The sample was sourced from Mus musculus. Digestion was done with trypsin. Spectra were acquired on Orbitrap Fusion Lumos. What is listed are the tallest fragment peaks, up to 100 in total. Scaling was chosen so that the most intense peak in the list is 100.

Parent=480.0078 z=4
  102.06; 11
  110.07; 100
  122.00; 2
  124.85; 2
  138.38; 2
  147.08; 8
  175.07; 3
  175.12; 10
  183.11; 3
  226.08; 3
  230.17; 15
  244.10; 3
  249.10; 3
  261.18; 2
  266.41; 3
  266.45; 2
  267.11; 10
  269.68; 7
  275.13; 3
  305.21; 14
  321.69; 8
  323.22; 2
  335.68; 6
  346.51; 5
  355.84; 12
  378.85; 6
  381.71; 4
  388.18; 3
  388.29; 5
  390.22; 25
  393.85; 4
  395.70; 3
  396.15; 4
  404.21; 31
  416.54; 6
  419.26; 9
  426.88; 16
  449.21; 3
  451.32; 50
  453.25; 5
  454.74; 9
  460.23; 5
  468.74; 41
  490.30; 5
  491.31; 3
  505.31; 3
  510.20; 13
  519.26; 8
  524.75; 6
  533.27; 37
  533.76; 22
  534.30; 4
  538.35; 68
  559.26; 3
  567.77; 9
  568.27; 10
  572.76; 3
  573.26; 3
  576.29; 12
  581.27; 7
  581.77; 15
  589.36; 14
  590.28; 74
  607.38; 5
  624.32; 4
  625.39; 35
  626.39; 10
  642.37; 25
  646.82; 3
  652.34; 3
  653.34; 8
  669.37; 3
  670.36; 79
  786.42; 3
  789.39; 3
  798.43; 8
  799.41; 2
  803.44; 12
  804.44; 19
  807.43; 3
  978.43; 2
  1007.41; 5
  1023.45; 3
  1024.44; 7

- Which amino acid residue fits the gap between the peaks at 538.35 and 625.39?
  Observed difference: 87.04. Matching residue: serine (S). Residue mass: 87.03.

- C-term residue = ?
  Lysine (K).

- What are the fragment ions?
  {"451.32": "y1", "538.35": "y2", "269.68": "y2++", "625.39": "y3", "419.26": "b1", "670.36": "b3", "335.68": "b3++", "807.43": "b4", "404.21": "b4++", "468.74": "b5++", "355.84": "b6+++", "590.28": "b7++", "393.85": "b7+++", "646.82": "b8++", "607.38": "y3-H2O", "653.34": "b3-NH3", "395.70": "b4-NH3++", "460.23": "b5-NH3++", "524.75": "b6-NH3++", "581.27": "b7-H2O++", "581.77": "b7-NH3++", "505.31": "a2", "642.37": "a3", "147.08": "int. SS-CO", "175.07": "int. SS", "226.08": "int. EN-H2O", "244.10": "int. EN", "249.10": "int. HE-H2O", "267.11": "int. HE", "275.13": "int. HH", "396.15": "int. HEE", "510.20": "int. HEEN", "102.06": "imm E", "110.07": "imm H", "305.21": "cleaved tag"}

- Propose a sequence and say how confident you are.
  1. [TMTpro]-NNHHEENISSK[TMTpro], 99%

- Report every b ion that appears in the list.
  b1, b3, b4, b5, b6, b7 and b8.

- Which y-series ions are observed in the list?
  y1, y2 and y3.